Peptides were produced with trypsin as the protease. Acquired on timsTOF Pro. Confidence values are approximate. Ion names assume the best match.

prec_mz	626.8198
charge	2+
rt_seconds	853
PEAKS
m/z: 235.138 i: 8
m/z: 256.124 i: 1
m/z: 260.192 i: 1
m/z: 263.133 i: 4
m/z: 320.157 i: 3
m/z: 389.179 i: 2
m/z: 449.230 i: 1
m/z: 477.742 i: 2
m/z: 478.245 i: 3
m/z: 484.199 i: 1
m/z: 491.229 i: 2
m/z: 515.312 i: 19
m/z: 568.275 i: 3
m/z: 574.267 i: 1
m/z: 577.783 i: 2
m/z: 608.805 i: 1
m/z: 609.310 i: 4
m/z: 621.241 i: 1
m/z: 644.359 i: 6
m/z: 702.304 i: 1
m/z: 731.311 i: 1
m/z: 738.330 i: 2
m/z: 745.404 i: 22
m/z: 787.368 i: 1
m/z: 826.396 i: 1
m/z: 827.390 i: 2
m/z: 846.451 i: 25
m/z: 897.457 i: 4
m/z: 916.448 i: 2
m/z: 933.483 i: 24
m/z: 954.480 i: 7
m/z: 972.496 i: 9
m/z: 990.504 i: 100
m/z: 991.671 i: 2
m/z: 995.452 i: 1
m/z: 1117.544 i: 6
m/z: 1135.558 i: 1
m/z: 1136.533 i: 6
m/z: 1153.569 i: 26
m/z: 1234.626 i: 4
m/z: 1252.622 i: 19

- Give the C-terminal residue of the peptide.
  Lysine [K].

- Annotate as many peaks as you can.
  260.192 -> y2 +LK, 515.312 -> y5 +PSA, 644.359 -> y6 +E, 745.404 -> y7 +T, 846.451 -> y8 +T, 933.483 -> y9 +S, 990.504 -> y10 +G, 1153.569 -> y11 +Y, 263.133 -> b2 +VY, 320.157 -> b3 +G, 738.330 -> b7, 916.448 -> y9-NH3, 972.496 -> y10-H2O, 1135.558 -> y11-H2O, 1136.533 -> y11-NH3, 568.275 -> y11-H2O^2, 389.179 -> b4-H2O, 235.138 -> a2

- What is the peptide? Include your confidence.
  1. VYGSTTEPSALK: 99%

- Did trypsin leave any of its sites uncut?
  No.

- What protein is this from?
  Large ribosomal subunit protein uL4 C-terminal domain-containing protein (PDIGIT_LOCUS6252, A0A9W4XLS6), residues 267 to 278.

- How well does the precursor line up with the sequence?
  Error -7.7 ppm vs. calculated m/z 626.8246.

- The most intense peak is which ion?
  The peak at m/z 990.504 is y10: the last 10 residues (GSTTEPSALK), charge 1+.